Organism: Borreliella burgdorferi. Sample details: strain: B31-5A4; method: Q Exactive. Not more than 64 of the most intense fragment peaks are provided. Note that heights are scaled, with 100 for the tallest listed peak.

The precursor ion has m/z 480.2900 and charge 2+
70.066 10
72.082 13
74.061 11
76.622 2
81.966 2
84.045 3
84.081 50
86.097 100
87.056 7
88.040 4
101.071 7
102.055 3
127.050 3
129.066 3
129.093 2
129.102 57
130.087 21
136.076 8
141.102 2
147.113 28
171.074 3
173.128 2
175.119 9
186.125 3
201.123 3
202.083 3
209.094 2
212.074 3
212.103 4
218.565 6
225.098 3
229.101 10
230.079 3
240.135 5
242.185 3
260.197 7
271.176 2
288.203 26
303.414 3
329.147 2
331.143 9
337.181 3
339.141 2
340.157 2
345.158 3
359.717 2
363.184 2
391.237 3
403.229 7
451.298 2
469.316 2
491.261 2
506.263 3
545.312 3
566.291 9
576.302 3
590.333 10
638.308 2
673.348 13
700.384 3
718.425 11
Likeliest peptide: GALKVC[+57.0215]AIK
ID confidence: firm, 99%
Not ruled out: none found
Modified residues: carbamidomethylation on C6
Formula: C42H78N12O11S
Precursor error: +2.2 ppm
Share of listed intensity explained: 63%
Bonds covered: 6 of 8
Measured neutral mass: 958.565 Da
Residues whose order the peaks leave open: G1-A2, C6-A7
Interpreted peaks: 72.082 is imm. V; 84.081 is imm. K-NH3; 86.097 is imm. L/I; 101.071 is a2+; 129.066 is b2+; 129.102 is y1-H2O+; 130.087 is y1-NH3+; 147.113 is y1+; 242.185 is y2-H2O+; 260.197 is y2+; 331.143 is int(VC[+57.0215]A); 345.158 is int(C[+57.0215]AI); 359.717 is y6++; 451.298 is b5-H2O+; 469.316 is b5+; 491.261 is y4+; 590.333 is y5+; 700.384 is b7+; 718.425 is y6+